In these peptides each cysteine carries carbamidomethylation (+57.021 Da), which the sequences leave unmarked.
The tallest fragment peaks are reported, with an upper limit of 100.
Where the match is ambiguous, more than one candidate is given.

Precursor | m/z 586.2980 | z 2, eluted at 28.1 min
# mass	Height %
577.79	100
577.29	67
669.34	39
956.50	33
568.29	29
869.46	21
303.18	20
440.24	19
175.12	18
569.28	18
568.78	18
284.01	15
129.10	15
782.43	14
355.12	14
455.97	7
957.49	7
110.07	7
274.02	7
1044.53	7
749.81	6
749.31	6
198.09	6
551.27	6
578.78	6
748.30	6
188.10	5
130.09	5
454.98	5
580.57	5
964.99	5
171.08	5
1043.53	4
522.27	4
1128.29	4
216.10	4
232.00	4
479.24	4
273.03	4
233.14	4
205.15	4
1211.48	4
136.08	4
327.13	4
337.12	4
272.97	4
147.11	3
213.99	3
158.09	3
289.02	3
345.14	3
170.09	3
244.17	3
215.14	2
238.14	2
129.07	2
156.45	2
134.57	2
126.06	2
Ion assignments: 175.12: y1 +R, 303.18: y2 +Q, 440.24: y3 +H, 568.29: y4 +Q, 669.34: y5 +T, 782.43: y6 +L, 869.46: y7 +S, 956.50: y8 +S, 1043.53: y9 +S, 522.27: y9++, 216.10: b2 +QS, 158.09: y1-NH3, 551.27: y4-NH3, 198.09: b2-H2O, 188.10: a2, 577.29: precursor-H2O++, 577.79: precursor-NH3++, 215.14: int. LT, 110.07: immonium H
Interpretation: QSSSLTQHQR (99%)
Formula: C46H78N18O18; Precursor mass error: +6.2 ppm; Stretches of unproven order: none

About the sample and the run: Sample origin: Homo sapiens. Peptides were fragmented with HCD.